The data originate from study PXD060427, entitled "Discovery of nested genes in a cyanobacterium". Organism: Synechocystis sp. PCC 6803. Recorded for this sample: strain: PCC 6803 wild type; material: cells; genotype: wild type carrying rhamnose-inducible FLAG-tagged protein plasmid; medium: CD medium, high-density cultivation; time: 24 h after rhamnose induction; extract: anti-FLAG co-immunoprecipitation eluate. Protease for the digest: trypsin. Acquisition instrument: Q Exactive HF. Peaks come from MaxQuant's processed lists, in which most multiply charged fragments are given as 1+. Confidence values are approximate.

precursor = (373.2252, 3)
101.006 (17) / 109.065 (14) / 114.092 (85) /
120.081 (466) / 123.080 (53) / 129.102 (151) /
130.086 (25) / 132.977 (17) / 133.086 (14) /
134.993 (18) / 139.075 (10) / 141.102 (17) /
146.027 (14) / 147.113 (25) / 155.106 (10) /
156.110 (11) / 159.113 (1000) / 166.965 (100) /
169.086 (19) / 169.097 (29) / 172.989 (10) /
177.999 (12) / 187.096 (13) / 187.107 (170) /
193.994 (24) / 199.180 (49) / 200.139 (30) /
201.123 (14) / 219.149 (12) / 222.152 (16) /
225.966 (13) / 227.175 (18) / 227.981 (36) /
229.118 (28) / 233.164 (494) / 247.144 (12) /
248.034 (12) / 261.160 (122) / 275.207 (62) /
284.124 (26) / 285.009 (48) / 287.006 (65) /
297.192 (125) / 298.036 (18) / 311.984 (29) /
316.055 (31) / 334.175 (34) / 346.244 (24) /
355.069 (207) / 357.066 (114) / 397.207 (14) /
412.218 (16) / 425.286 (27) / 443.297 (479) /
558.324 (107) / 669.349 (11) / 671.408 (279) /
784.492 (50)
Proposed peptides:
1. SVFIIDPAKK (high)
Calculated mass: 1116.6543 Da | Error: -0.5 ppm | Bonds covered: 8 of 9 | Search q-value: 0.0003 | Source protein: Rehydrin (slr1198, P73348) | Precursor neutral mass: 1116.654 Da | Order not shown by the fragments: S1-V2
Peaks accounted for:
ion	m/z
a(2)	159.113
int. FI-28	233.164
y(4)	443.297
Imm-F	120.081
y(6)	671.408
b(2)	187.107
y(1)-18	129.102
int. PAK	297.192
int. FI	261.160
y(5)	558.324
y(2)	275.207
y(7)	784.492
int. II-28	199.180
b(3)	334.175
int. AK	200.139
b(2)-18	169.097
int. ID	229.118
y(4)-18	425.286
int. DPA	284.124
y(1)	147.113
y(1)-17	130.086
y(3)	346.244
int. II	227.175
y(4)(2+)	222.152
int. DPAK	412.218
int. ID-28	201.123
int. IDPA	397.207
int. VF-28	219.149
int. VF	247.144